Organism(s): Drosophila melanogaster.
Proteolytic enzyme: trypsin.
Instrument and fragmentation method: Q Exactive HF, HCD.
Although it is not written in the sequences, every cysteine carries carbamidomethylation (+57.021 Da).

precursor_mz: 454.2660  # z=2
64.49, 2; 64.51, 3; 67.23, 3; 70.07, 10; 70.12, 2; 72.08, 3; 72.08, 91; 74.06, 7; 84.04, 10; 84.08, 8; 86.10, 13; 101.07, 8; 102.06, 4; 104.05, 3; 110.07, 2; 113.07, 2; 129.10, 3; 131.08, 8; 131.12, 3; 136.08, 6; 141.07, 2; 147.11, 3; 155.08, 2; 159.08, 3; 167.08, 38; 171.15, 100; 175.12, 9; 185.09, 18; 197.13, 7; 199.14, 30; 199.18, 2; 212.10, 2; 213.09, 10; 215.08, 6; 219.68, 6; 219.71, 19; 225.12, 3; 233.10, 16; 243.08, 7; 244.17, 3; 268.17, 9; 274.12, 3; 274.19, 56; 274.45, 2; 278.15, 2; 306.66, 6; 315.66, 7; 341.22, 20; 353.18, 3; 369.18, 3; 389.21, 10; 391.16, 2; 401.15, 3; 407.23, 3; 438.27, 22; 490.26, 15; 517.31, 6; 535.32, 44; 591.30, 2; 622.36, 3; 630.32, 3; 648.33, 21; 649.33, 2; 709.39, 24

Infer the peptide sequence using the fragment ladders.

Given a precursor m/z of 454.2660 and a charge of 2+, the neutral mass equals 906.517 Da.

Reading the y ions from the C-terminus, with water plus a proton (19.018) as the start:
y1 147.11: +128.09 = K
y2 244.17: +97.06 = P
y3 341.22: +97.05 = P
y4 438.27: +97.05 = P
y5 535.32: +97.05 = P
y6 622.36: +87.04 = S
y7 709.39: +87.03 = S
The whole peptide (MH+) lies 198.13 above the last y ion, matching maybe V + V

Combined: [198.13]SSPPPPK. These steps give only the mass of each gap.

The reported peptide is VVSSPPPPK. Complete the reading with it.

VV accounts for the 198.13 gap (calc. 198.137).
Whole peptide: calculated 906.517 Da, measured 906.517.

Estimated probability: 99%
Assigned peaks:
y(1): 147.11
y(2): 244.17
y(3): 341.22
y(4): 438.27
y(5): 535.32
y(5)++: 268.17
y(6): 622.36
y(7): 709.39
b(2): 199.14
y(1)-H2O: 129.10
a(2): 171.15
int(SP-H2O): 167.08
int(SP): 185.09
int(SSPP): 369.18
imm(P): 70.07
imm(V): 72.08
imm(K-NH3): 84.08